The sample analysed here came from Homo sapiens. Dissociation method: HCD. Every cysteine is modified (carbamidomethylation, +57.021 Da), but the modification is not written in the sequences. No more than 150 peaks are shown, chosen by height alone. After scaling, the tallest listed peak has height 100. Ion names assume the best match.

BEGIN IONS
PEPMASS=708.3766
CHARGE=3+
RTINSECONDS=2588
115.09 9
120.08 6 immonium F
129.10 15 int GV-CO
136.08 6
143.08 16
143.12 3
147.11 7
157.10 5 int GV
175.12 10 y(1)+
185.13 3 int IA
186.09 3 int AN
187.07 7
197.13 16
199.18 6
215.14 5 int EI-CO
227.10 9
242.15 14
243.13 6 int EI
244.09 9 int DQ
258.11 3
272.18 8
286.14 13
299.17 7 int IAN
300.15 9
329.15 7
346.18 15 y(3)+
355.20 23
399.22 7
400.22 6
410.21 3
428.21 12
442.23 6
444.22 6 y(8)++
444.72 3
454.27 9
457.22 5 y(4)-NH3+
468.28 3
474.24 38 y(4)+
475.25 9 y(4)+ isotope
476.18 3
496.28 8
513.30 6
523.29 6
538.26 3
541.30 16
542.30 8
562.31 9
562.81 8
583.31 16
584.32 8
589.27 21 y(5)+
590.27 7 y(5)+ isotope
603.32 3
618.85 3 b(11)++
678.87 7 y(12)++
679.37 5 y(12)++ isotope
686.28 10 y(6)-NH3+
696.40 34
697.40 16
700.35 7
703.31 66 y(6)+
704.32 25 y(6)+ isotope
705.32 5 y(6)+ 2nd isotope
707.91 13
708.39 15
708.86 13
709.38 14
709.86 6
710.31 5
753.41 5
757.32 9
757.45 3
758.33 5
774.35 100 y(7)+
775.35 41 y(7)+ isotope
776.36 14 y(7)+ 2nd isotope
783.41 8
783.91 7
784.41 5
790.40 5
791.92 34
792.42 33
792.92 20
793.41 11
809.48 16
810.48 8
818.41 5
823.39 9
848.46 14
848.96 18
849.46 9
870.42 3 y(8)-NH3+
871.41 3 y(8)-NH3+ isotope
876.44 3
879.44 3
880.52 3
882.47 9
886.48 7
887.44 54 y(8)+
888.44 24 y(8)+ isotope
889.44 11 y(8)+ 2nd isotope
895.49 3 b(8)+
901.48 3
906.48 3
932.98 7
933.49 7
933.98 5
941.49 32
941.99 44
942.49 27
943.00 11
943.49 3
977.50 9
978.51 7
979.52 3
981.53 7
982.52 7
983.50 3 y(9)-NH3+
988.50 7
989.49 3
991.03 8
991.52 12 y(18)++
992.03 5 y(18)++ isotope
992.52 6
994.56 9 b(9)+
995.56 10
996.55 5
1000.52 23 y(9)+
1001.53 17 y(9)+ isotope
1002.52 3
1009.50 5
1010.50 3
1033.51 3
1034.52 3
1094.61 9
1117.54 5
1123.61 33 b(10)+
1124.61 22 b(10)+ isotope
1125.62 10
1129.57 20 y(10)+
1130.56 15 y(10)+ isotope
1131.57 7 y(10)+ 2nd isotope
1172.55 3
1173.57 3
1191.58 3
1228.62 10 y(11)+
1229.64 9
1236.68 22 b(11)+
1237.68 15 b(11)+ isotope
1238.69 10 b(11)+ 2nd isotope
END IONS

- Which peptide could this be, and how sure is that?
    (+42.01)-VGVFQHGKVEIIANDQGNR (good, 95%)

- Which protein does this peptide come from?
  Heat shock-related 70 kDa protein 2 (HSPA2, P54652), residues 19 to 37; it is shared, with other genes numbering 4.